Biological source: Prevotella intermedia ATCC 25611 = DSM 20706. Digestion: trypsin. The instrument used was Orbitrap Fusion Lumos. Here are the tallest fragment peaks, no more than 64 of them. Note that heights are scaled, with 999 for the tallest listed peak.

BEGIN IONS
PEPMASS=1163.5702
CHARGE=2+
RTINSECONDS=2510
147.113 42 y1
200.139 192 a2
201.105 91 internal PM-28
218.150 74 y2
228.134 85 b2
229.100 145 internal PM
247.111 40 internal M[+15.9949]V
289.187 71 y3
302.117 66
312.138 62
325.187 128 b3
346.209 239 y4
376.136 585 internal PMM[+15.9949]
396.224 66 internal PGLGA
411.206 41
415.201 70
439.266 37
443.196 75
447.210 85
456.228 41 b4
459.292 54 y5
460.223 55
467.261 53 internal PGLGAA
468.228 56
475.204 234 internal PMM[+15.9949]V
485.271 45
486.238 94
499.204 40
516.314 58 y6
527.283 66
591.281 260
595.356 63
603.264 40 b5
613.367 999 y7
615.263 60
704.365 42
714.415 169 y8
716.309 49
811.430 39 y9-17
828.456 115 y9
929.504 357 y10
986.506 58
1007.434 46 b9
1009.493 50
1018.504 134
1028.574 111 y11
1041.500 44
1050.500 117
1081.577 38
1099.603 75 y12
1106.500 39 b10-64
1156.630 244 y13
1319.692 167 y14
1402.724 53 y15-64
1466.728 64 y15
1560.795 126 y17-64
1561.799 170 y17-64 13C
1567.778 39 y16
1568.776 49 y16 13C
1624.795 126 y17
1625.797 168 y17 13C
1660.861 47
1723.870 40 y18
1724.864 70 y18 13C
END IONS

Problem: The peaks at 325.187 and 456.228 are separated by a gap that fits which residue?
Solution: The gap comes to 131.041. The residue that fits is methionine (M), residue mass 131.040.

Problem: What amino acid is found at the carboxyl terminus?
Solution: It is lysine (K).

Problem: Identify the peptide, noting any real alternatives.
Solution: NLPMM[+15.9949]VGTM[+15.9949]YGAVTNTPGLGAAK, 0.95

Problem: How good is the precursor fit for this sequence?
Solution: m/z (calc) = 1163.5656; error = +3.9 ppm.

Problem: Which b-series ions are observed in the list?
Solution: b2, b3, b4, b5 and b9.

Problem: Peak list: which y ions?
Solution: y1, y2, y3, y4, y5, y6, y7, y8, y9, y10, y11, y12, y13, y14, y15, y16, y17 and y18.

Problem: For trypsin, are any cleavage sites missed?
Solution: Zero missed sites.